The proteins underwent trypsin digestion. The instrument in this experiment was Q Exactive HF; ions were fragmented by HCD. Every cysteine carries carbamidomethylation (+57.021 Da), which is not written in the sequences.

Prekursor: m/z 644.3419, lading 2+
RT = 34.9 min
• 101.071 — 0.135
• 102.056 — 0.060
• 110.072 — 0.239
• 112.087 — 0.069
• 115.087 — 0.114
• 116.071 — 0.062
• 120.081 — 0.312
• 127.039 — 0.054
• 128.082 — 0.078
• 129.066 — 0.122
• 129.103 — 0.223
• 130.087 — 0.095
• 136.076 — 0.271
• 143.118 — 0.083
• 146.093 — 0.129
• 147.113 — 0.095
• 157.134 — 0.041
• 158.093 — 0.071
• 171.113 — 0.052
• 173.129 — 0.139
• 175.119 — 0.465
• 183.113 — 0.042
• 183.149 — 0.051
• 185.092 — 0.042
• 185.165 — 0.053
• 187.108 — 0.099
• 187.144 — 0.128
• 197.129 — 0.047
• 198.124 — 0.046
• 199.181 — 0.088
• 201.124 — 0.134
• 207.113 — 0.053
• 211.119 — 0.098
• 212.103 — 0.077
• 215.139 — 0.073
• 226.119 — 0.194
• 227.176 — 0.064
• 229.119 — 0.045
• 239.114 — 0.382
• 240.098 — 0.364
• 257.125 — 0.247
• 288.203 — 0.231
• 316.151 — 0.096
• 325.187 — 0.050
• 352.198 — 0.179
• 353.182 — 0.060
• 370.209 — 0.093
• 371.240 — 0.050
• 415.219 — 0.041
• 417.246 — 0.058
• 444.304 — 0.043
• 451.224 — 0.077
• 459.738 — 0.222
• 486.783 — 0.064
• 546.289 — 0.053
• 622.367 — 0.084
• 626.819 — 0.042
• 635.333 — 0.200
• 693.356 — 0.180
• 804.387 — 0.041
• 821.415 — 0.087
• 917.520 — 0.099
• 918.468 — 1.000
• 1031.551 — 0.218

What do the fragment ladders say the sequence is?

Precursor at m/z 644.3419 and 2+, hence neutral mass 1286.669 Da.

Series: y; read from: C-terminus; start: water plus a proton (19.018):
y1 175.119: +156.101 = R
y2 288.203: +113.084 = L/I
y3 417.246: +129.043 = E
y4 546.289: +129.043 = E
y5 693.356: +147.067 = F
y6 821.415: +128.059 = Q
y7 918.468: +97.053 = P
y8 1031.551: +113.083 = L/I
From the end of the y ladder to the whole peptide (MH+): 256.13 = possibly Q + Q

Reading from the N-terminal end, the b series starts at a proton (1.007):
b2 257.125: +256.118 = possibly Q + Q
b3 370.209: +113.084 = L/I

Sequence with mass gaps: <256.118>LPQFEELR. Leu and Ile weigh the same, so both are written L.

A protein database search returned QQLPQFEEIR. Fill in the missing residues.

256.118 = QQ (calculated 256.117)
Peptide mass: 1286.662 Da (calculated).

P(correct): 0.99
Fragment assignments:
| m/z | ion |
|---|---|
| 918.468 | y7+ |
| 175.119 | y1+ |
| 239.114 | b2-H2O+ |
| 240.098 | b2-NH3+ |
| 120.081 | imm F |
| 257.125 | b2+ |
| 288.203 | y2+ |
| 459.738 | y7++ |
| 1031.551 | y8+ |
| 635.333 | precursor-H2O++ |
| 226.119 | internal-PQ |
| 693.356 | y5+ |
| 352.198 | b3-H2O+ |
| 101.071 | a1+ |
| 370.209 | b3+ |
| 821.415 | y6+ |
| 451.224 | y7-NH3++ |
| 158.093 | y1-NH3+ |
| 112.087 | imm R-NH3 |
| 102.056 | imm E |
| 353.182 | b3-NH3+ |
| 417.246 | y3+ |
| 546.289 | y4+ |
| 198.124 | internal-PQ-CO |
| 804.387 | y6-NH3+ |